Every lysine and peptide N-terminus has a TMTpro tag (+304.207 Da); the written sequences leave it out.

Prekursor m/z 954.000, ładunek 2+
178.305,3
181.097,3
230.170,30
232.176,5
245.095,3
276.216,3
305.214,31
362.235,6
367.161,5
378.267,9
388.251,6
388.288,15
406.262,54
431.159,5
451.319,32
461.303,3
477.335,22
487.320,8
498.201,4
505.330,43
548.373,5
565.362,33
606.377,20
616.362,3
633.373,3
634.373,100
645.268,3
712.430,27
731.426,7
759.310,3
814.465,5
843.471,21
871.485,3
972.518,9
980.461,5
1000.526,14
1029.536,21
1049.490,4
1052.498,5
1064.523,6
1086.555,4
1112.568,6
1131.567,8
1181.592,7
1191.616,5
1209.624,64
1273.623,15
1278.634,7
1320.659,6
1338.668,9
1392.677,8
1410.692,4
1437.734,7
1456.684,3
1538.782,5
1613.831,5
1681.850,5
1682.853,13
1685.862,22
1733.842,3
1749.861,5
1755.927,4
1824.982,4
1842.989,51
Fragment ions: 245.095 -> internal PM(+15.99); 305.214 -> intact tag; 378.267 -> a1; 406.262 -> b1; 431.159 -> internal EPM(+15.99)G; 451.319 -> y1; 477.335 -> a2; 487.320 -> b2-H2O; 505.330 -> b2; 565.362 -> y2; 606.377 -> a3; 616.362 -> b3-H2O; 634.373 -> b3; 712.430 -> y3; 731.426 -> b4; 814.465 -> b5-CH4SO; 843.471 -> y4; 871.485 -> b6-CH4SO; 972.518 -> y5; 1000.526 -> b7-CH4SO; 1029.536 -> y6; 1064.523 -> b7; 1112.568 -> y7-CH4SO; 1131.567 -> b8-CH4SO; 1209.624 -> y8-CH4SO; 1273.623 -> y8; 1278.634 -> b9-CH4SO; 1338.668 -> y9-CH4SO; 1392.677 -> b10-CH4SO; 1437.734 -> y10-CH4SO; 1456.684 -> b10
Best candidate: TVEPM(+15.99)GEMFNK
Certainty: 99%
Not ruled out: nothing close
PTMs: oxidation on M5
Share of listed intensity explained: 71%
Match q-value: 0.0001
Source protein: Apolipoprotein A-IV (Apoa4, P06728)
Location: 306-316
Protein's organism: Mus musculus
Precursor neutral mass: 1905.985 Da
Stretches of unproven order: none

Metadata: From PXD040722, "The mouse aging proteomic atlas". The sample originates from Mus musculus. Sample details: strain: C57BL/6J; genotype: wild type; mixed in run: ages 6, 15, 24 and 30 months. Cleaved with trypsin. Tandem mass spectra were obtained on Orbitrap Fusion Lumos.